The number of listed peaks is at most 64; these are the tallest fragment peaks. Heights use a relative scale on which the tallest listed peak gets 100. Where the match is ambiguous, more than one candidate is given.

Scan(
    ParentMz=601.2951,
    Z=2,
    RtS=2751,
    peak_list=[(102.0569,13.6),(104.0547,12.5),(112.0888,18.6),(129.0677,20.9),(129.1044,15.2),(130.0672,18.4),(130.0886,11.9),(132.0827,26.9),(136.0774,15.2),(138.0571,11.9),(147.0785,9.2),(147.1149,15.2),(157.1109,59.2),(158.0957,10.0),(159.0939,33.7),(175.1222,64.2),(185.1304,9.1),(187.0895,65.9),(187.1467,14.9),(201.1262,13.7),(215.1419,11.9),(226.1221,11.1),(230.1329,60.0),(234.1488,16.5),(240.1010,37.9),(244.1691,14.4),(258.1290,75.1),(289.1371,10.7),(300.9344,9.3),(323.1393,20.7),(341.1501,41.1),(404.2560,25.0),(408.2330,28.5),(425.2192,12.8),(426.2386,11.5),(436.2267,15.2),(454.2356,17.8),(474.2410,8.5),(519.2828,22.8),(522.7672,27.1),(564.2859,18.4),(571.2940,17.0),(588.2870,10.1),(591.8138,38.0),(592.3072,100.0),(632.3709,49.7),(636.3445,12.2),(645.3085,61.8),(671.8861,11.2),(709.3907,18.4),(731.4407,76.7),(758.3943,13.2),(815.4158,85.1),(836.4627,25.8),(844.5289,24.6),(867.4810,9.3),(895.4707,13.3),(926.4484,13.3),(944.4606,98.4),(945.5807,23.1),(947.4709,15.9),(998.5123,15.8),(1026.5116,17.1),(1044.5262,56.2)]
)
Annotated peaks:
175.1222 y1 +R
425.2192 y3 +YS
588.2870 y4 +Y
645.3085 y5 +G
758.3943 y6 +L
815.4158 y7 +G
944.4606 y8 +E
258.1290 b2 +AW
157.1109 y1-H2O
158.0957 y1-NH3
926.4484 y8-H2O
230.1329 a2
102.0569 imm(E)
112.0888 imm(R-NH3)
136.0774 imm(Y)
159.0939 imm(W)
Suggested sequence: AWEGLGYYSR (high, 99%)
Modified residues: none; Formula: C56H76N14O16; Calculated monoisotopic mass: 1200.5564 Da; Precursor mass error: +16.0 ppm; Intensity explained: 37%; Bond coverage: 7 of 9; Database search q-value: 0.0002; Observed mass: 1200.576 Da; Stretches of unproven order: A1-W2, Y8-S9
Another precursor seems to contribute: RPPLMNWMR, 2+, precursor 600.82. Ions: b6 709.3907, b7 895.4707, y7 947.4709, b8 1026.5116, y8 1044.5262

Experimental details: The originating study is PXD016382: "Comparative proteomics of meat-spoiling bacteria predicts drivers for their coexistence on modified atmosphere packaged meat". Recorded for this sample: material: bacterial cells; medium: meat simulation medium; time: exponential growth phase. enzyme=trypsin. Instrument used: Q Exactive HF-X. Fragmentation used: HCD.